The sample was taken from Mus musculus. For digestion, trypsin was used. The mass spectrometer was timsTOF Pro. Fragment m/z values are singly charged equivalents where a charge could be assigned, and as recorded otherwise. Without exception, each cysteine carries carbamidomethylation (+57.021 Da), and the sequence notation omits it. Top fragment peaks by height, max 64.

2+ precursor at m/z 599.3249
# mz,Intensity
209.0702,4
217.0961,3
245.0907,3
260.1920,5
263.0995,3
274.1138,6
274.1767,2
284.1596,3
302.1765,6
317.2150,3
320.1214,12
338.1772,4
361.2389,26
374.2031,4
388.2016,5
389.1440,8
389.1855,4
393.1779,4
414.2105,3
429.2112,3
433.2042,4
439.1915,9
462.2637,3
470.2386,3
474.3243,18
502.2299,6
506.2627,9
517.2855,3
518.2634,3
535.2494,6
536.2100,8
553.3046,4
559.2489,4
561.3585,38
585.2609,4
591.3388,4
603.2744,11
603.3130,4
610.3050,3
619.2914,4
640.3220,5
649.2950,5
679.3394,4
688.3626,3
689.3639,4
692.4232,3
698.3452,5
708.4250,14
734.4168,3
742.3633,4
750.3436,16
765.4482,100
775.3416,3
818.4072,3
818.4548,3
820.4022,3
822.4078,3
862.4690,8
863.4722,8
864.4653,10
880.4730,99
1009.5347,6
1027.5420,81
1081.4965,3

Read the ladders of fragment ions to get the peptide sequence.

The precursor's neutral mass is 1196.635 Da, given m/z 599.3249 and charge 2+.

Reading the y ions from the C-terminus, with water plus a proton (19.018) as the start:
y2 260.1920: +241.1742 = a mass that would fit K + L/I
y3 361.2389: +101.0469 = T
y4 474.3243: +113.0854 = L/I
y5 561.3585: +87.0342 = S
y6 708.4250: +147.0665 = F
y7 765.4482: +57.0232 = G
y8 880.4730: +115.0248 = perhaps D
y9 1027.5420: +147.0690 = F
Going from the last y ion to the whole peptide (MH+): 170.10 = a mass that would fit A + V, or G + L/I

That gives <gap 170.10>F<gap 115.0248>GFSLT<gap 241.1742>; these steps do not settle the rest. I and L are not distinguished.

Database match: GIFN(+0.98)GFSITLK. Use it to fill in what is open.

GI weighs 170.106, for the gap of 170.10.
N(+0.98) weighs 115.027, for the gap of 115.0248.
LK weighs 241.179, for the gap of 241.1742.
Its calculated mass is 1196.644 Da, and the precursor gives 1196.635.

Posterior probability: 0.99
Fragment annotation: y2 = 260.1920, int FN(+0.98) = 263.0995, int FN(+0.98)G = 320.1214, y3 = 361.2389, b4 = 433.2042, y4 = 474.3243, y5 = 561.3585, b6-H2O = 619.2914, y6 = 708.4250, y7 = 765.4482, y8-H2O = 862.4690, y8-H2O isotope = 863.4722, y8 = 880.4730, y9-H2O = 1009.5347, y9 = 1027.5420